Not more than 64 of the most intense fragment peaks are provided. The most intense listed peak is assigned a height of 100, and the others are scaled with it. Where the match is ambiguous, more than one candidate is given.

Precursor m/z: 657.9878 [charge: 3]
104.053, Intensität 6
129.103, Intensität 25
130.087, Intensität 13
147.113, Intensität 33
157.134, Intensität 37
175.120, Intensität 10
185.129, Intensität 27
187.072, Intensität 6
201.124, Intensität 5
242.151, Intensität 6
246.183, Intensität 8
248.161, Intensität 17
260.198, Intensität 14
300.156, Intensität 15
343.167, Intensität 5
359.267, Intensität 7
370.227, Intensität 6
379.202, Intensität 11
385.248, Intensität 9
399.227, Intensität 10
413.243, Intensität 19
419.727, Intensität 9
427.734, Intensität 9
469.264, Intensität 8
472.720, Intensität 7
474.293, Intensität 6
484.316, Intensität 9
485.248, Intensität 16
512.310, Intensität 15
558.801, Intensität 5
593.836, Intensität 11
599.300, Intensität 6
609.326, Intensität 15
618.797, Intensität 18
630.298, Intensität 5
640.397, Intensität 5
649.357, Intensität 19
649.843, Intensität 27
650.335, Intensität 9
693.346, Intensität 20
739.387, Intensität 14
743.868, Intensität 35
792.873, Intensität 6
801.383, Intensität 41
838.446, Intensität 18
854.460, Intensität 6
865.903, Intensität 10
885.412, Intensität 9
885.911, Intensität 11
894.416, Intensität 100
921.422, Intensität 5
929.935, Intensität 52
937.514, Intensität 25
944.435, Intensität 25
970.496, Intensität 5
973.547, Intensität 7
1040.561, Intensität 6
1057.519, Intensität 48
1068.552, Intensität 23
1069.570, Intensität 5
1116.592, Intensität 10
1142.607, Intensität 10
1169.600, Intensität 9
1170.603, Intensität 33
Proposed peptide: LAGEDTSTLDDDALSHRR (99%)
Formula: C79H130N26O33
Monoisotopic mass: 1970.9294 Da
Intensity explained: 41%
Cleavages seen: 10 of 17
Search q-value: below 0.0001
Observed mass: 1970.942 Da
Peak assignments: 157.134 a2 | 175.120 y1 | 185.129 b2 | 242.151 b3 | 300.156 internal-DAL | 427.734 y7²⁺ | 485.248 y8²⁺ | 599.300 y10²⁺ | 693.346 y12²⁺ | 743.868 y13²⁺ | 792.873 y14-NH3²⁺ | 801.383 y14²⁺ | 854.460 y7 | 865.903 y15²⁺ | 885.412 y16-H2O²⁺ | 885.911 y16-H2O²⁺ M+1 | 894.416 y16²⁺ | 921.422 y17-NH3²⁺ | 929.935 y17²⁺
Apparently also in the isolation window: EGRPAVEVVMTK/2 at m/z 658.36, with 147.113 y1 | 187.072 b2 | 248.161 y2 | 379.202 y3 | 838.446 b8 | 937.514 b9 | 973.547 y9 | 1068.552 b10 | 1169.600 b11

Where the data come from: Species in the dataset: Nitratidesulfovibrio vulgaris str. Hildenborough and Methanococcus maripaludis S2. For digestion, trypsin was used. Precursors were fragmented using HCD; instrument: Orbitrap Exploris 480.